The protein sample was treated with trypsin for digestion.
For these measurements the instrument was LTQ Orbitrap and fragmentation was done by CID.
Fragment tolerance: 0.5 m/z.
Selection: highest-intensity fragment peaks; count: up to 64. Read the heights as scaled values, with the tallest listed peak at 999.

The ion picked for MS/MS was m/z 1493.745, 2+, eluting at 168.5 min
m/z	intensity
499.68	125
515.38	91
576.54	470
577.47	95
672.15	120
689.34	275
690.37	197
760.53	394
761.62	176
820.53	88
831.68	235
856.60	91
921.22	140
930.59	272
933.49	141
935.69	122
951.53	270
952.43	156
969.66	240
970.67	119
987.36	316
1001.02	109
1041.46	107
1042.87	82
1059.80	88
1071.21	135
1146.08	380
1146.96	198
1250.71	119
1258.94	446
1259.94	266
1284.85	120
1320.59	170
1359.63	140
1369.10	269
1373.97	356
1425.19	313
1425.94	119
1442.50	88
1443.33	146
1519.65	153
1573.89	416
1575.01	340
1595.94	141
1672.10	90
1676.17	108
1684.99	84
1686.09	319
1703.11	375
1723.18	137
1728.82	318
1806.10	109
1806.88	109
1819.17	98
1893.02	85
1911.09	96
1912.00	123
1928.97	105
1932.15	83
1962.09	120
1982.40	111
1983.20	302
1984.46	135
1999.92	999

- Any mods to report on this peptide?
  None.

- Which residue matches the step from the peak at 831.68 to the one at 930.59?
  The distance between the peaks is 98.91, which fits the residue mass of valine (V), 99.07.

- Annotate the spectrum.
  576.54 [y5+], 577.47 [y5+ M+1], 689.34 [y6+], 760.53 [y7+], 761.62 [y7+ M+1], 831.68 [y8+], 856.60 [b9+], 930.59 [y9+], 969.66 [b10-H2O+], 970.67 [b10-H2O+ M+1], 987.36 [b10+], 1258.94 [y12+], 1259.94 [y12+ M+1], 1284.85 [b13+], 1369.10 [y27++], 1373.97 [y13+], 1573.89 [y15+], 1575.01 [y15+ M+1], 1595.94 [b16-H2O+], 1684.99 [y16-H2O+], 1703.11 [y16+], 1728.82 [b17+], 1911.09 [b19-H2O+], 1928.97 [b19+], 1999.92 [y19+]

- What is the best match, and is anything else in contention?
  SYSSSSGSLMPSLESLDLSQVAAISNDLK
Est. probability: 0.90